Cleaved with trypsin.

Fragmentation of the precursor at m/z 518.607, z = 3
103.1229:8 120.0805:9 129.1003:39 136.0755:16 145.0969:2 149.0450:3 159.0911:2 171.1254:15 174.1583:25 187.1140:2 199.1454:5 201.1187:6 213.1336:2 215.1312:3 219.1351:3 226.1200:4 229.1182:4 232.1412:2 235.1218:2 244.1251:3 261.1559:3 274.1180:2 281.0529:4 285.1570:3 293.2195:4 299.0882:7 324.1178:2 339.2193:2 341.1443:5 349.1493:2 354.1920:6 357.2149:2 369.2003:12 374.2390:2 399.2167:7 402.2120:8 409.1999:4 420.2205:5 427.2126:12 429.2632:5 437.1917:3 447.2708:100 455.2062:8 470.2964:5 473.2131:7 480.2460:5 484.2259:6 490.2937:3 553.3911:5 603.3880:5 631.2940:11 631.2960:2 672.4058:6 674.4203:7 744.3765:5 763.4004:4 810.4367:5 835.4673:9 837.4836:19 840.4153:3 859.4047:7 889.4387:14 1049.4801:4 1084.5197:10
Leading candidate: KVELPQDLFDHGR
Estimated confidence: very likely, 90%
PTMs: none | Formula: C69H108N20O21 | Theoretical neutral mass: 1552.7998 Da | Intensity explained: 15% | Bond coverage: 8 of 12 | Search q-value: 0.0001 | Measured neutral mass: 1552.799 Da | Residues whose order the peaks leave open: K1-E3, P5-Q6, G12-R13
Assignments: 120.0805 -> imm. F | 232.1412 -> y(2) | 357.2149 -> b(3) | 369.2003 -> y(3) | 470.2964 -> b(4) | 484.2259 -> y(4) | 631.2940 -> y(5) | 744.3765 -> y(6) | 810.4367 -> b(7) | 859.4047 -> y(7) | 1084.5197 -> y(9)